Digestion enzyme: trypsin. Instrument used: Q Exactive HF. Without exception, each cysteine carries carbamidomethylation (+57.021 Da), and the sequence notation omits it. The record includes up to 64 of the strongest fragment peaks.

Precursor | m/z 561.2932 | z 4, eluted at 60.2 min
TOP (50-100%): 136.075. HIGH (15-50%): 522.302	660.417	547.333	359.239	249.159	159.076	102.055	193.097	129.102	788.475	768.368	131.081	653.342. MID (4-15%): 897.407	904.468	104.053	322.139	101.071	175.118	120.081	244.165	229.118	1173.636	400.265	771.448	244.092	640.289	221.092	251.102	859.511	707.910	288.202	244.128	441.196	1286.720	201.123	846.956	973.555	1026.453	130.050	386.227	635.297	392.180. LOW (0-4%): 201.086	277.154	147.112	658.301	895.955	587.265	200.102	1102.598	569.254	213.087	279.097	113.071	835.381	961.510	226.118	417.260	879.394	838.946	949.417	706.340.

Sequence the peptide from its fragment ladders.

The precursor sits at m/z 561.2932 with charge 4+, so the neutral mass is 2241.144 Da.

We read the y series from the C-terminus, starting from water plus a proton (19.018):
y1 147.112: +128.094 = K
y2 244.165: +97.053 = P
y3 400.265: +156.100 = R
y4 547.333: +147.068 = F
y5 660.417: +113.084 = L/I
y6 788.475: +128.058 = Q
y7 859.511: +71.036 = A
y8 973.555: +114.044 = N
y9 1102.598: +129.043 = E
y10 1173.636: +71.038 = A
y11 1286.720: +113.084 = L/I
Whole peptide (MH+) minus the last y ion: 955.43 = a stretch that the mass alone does not identify

b ladder from the N-terminus, baseline proton = 1.007:
b2 159.076: +158.069 = a gap (could be A + S, or G + T, in either order)
b3 322.139: +163.063 = Y

Given the precursor mass, the b ion at 322.139 and the y ion at 1286.720 break bonds that are 634.30 apart: a stretch that the mass alone does not identify

The steps fix (158.069 Da)Y(634.30 Da)LAENAQLFRPK, where a mass stands for residues that they leave open. Mass does not tell L from I, so L stands for either.

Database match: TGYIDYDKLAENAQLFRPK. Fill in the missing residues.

158.069 Da is TG, whose residues add up to 158.069.
634.30 Da is IDYDK, whose residues add up to 634.296.
The whole peptide comes to 2241.143 Da, against 2241.144 measured.

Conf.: near certain, 99%
Peak annotations: Imm-Y at 136.075, y5 at 660.417, y4 at 547.333, int YI-CO at 249.159, b2 at 159.076, Imm-E at 102.055, int GY-CO at 193.097, y1-H2O at 129.102, y6 at 788.475, a2 at 131.081, y15²⁺ at 904.468, b3 at 322.139, Imm-Q at 101.071, Imm-F at 120.081, y2 at 244.165, int ID at 229.118, y10 at 1173.636, y3 at 400.265, y6-NH3 at 771.448, int EN at 244.092, int GY at 221.092, int DY-CO at 251.102, y7 at 859.511, y12²⁺ at 707.910, int DK at 244.128, y11 at 1286.720, int ID-CO at 201.123, y14²⁺ at 846.956, y8 at 973.555, y6-NH3²⁺ at 386.227, b11²⁺ at 635.297, int YID at 392.180, int AE at 201.086, int YI at 277.154, y1 at 147.112, y15-NH3²⁺ at 895.955, int AQ at 200.102, y9 at 1102.598, int DY at 279.097, int LFR at 417.260